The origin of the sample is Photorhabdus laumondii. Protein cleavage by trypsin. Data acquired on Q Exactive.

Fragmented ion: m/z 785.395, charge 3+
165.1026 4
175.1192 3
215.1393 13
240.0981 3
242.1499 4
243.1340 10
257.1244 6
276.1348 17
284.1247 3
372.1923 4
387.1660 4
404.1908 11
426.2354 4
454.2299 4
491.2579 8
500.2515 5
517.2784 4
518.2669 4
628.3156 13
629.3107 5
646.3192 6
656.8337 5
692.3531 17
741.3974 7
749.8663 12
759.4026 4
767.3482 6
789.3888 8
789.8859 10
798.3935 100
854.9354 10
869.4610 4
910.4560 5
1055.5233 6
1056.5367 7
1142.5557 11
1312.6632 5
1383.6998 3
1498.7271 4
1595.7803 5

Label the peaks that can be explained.
175.1192 is y1 +R, 491.2579 is y4 +SQT, 628.3156 is y5 +H, 741.3974 is y6 +L, 869.4610 is y7 +Q, 1055.5233 is y9 +GE, 1142.5557 is y10 +S, 1312.6632 is y12 +GL, 656.8337 is y12²⁺, 1383.6998 is y13 +A, 692.3531 is y13²⁺, 1498.7271 is y14 +N[Deamidated], 749.8663 is y14²⁺, 1595.7803 is y15 +P, 798.3935 is y15²⁺, 854.9354 is y16²⁺ +L, 1056.5367 is y19²⁺ +FQQ, 243.1340 is b2 +EI, 518.2669 is b4 +FQ, 646.3192 is b5 +Q, 759.4026 is b6 +L, 789.3888 is y15-H2O²⁺, 789.8859 is y15-NH3²⁺, 910.4560 is y17-NH3²⁺, 372.1923 is b3-H2O, 500.2515 is b4-H2O, 215.1393 is a2, 242.1499 is internal-QL, 257.1244 is internal-QQ, 276.1348 is internal-FQ, 284.1247 is internal-PN[Deamidated]A, 404.1908 is internal-FQQ, 454.2299 is internal-QLPN[Deamidated], 517.2784 is internal-IFQQ, 629.3107 is y5 M+1

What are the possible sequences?
#1 EIFQQLPN[Deamidated]AGLSGEQLHSQTR 99%

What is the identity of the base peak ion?
The signal at m/z 798.3935 is annotated y15²⁺: the last 15 residues (PNAGLSGEQLHSQTR), charge 2+.